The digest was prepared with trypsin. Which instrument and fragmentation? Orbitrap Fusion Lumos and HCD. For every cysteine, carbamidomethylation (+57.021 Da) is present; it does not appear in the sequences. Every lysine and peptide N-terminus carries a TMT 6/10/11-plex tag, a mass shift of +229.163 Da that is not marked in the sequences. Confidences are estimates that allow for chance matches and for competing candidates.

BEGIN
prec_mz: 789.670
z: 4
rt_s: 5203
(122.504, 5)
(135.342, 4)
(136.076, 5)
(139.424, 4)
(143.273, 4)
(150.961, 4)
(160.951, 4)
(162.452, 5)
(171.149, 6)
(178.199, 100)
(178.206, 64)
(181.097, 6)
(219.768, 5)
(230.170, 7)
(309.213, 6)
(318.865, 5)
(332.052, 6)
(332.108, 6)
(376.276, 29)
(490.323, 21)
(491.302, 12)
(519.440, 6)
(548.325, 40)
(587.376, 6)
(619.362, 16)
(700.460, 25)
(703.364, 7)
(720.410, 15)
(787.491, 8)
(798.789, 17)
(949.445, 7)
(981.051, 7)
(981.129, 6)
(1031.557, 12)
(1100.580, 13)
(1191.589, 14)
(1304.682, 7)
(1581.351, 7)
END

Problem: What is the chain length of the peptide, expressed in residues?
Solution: Residues: 24.

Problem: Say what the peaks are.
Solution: 376.28: y1 +K | 491.30: y2 +D | 548.33: y3 +G | 619.36: y4 +A | 720.41: y5 +T | 490.32: b2 +IF | 587.38: b3 +P | 700.46: b4 +I | 787.49: b5 +S | 1031.56: b7 +ED | 1191.59: b8 +C | 1304.68: b9 +L | 332.11: SED internal | 136.08: immonium Y | 230.17: whole tag

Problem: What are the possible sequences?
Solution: IFPISEDCLTLNIYSPTEITAGDK
Match confidence: 0.99
Alternatives: none

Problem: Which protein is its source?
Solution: Carboxylesterase 3A (Ces3a, Q63880), residues 120 to 143; number of other genes with the same peptide: 1.

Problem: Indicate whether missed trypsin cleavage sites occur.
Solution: Missed sites: 0.

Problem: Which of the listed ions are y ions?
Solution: y1, y2, y3, y4 and y5.